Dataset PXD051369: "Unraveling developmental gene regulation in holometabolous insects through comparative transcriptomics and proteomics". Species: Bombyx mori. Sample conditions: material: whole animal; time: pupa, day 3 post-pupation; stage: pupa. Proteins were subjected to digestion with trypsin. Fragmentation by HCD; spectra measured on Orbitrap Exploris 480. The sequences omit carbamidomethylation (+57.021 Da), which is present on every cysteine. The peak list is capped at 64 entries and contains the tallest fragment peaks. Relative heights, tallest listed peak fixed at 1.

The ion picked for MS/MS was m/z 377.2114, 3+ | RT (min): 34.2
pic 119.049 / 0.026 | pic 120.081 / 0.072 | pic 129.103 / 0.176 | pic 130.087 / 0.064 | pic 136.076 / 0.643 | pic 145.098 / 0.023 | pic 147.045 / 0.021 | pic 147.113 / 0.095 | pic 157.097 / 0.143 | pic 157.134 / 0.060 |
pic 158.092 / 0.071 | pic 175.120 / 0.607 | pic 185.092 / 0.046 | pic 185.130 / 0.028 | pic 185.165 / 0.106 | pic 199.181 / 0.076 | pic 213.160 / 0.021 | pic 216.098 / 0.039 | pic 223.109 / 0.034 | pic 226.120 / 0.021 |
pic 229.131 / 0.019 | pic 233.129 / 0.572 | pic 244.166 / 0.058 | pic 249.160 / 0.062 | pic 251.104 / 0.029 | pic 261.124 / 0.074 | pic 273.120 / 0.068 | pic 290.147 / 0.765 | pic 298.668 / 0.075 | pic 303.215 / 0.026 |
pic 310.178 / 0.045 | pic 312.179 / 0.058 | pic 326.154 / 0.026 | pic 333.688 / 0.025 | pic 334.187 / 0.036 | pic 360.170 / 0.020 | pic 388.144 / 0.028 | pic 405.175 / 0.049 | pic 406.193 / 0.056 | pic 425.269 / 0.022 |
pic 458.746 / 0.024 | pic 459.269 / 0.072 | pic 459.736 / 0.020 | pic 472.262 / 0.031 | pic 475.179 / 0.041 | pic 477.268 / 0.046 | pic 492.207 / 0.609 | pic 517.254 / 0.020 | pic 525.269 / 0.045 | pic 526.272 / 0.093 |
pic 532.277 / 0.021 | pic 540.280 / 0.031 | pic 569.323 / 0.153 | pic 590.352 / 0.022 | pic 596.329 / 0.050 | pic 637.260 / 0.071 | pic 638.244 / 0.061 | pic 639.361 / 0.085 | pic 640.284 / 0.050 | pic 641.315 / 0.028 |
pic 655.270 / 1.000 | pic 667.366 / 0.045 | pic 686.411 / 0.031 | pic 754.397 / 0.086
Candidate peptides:
#1 VLYSAHNAVR: probable, 90%
Modifications: none
Theoretical neutral mass: 1128.6040 Da
Precursor mass error: +7.4 ppm
Share of listed intensity explained: 25%
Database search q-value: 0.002
Protein match: Elongator complex protein 4 (692808, Q2F6A5)
Location: 268-277
Protein's organism: Bombyx mori
Neutral mass: 1128.612 Da
Order not shown by the fragments: V1-L2, N7-V9
Ion assignments:
Y immonium: 136.076
y1-NH3: 158.092
y1: 175.120
a2: 185.165
b2: 213.160
y5²⁺: 298.668
y6²⁺: 334.187
y4: 459.269
y5: 596.329
y6: 667.366
y7: 754.397